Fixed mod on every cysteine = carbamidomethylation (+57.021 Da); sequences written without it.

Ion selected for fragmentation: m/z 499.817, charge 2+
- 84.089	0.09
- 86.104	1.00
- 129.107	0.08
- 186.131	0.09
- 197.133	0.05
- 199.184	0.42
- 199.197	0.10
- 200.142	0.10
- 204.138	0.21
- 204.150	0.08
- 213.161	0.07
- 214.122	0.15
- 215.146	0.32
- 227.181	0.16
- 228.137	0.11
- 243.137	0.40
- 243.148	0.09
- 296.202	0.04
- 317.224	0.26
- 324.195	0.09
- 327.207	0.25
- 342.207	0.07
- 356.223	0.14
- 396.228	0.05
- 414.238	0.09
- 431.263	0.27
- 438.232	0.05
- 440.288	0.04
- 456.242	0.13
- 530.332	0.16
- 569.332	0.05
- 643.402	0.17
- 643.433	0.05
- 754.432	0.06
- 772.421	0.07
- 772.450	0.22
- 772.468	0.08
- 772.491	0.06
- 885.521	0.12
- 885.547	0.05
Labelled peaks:
199.18  a2
204.14  y2
227.18  b2
317.22  y3
324.20  internal ELV-H2O
327.21  internal LVN
342.21  internal ELV
356.22  b3
414.24  y4-NH3
431.26  y4
440.29  internal LVNL
456.24  internal ELVN
530.33  y5
643.40  y6
754.43  y7-H2O
772.45  y7
885.55  y8
Sequence: ILELVNLGK - uncertain; or ILELVNIGK - uncertain

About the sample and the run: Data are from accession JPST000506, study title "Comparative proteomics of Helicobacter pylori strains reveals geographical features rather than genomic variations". The sample: organism: Helicobacter pylori. The protein sample was treated with trypsin for digestion.